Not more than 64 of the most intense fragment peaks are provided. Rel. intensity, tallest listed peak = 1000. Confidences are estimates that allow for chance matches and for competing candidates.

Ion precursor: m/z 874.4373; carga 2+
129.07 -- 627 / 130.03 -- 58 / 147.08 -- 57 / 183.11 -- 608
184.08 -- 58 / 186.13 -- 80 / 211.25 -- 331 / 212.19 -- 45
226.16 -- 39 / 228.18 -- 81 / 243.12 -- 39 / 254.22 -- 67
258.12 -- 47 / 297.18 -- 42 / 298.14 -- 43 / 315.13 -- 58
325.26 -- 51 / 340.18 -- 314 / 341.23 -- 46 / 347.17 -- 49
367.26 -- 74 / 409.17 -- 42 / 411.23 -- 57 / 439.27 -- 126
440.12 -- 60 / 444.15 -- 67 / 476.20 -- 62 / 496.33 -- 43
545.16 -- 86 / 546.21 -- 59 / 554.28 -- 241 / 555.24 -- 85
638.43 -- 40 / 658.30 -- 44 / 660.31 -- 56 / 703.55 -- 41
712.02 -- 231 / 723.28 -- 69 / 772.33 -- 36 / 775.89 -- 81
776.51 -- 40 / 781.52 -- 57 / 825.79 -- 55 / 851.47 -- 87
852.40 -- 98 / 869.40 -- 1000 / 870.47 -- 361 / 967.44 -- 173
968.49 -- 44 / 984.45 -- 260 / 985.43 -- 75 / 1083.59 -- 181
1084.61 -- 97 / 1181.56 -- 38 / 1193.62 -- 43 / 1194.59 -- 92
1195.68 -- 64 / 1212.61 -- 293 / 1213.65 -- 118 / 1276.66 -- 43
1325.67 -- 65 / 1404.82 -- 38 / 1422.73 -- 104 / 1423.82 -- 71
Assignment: VKPIEVDPNLS[+79.9663]EAEK (prob. 99%)
Elemental formula: C73H123N18O29P
Mass error: +9.1 ppm
Share of listed intensity explained: 57%
Protein: General amino-acid permease GAP1 (GAP1, P19145)
Position in protein: 62-76
Protein's organism: Saccharomyces cerevisiae
Measured neutral mass: 1746.860 Da
Marked peaks:
* 147.08 = y1 +K
* 347.17 = y3 +AE
* 476.20 = y4 +E
* 967.44 = y8
* 1181.56 = y10 +VD
* 228.18 = b2 +VK
* 325.26 = b3 +P
* 781.52 = b7
* 129.07 = y1-H2O
* 258.12 = y2-H2O
* 545.16 = y5-H3PO4
* 658.30 = y6-H3PO4
* 772.33 = y7-H3PO4
* 852.40 = y7-H2O
* 869.40 = y8-H3PO4
* 984.45 = y9-H3PO4
* 1083.59 = y10-H3PO4
* 1212.61 = y11-H3PO4
* 1325.67 = y12-H3PO4
* 1422.73 = y13-H3PO4
* 712.02 = y13-H3PO4++
* 775.89 = y14-H3PO4++
* 211.25 = b2-NH3
* 297.18 = a3
* 638.43 = a6
* 968.49 = y8 isotope
* 985.43 = y9-H3PO4 isotope
* 1084.61 = y10-H3PO4 isotope
* 1213.65 = y11-H3PO4 isotope

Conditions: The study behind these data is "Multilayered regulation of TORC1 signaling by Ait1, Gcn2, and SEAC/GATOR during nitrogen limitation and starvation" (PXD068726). The material is from Saccharomyces cerevisiae. Enzymatic digestion was performed using trypsin. Instrument = Orbitrap Fusion Lumos. Fragments were measured at unit resolution, so match them within 0.5 m/z.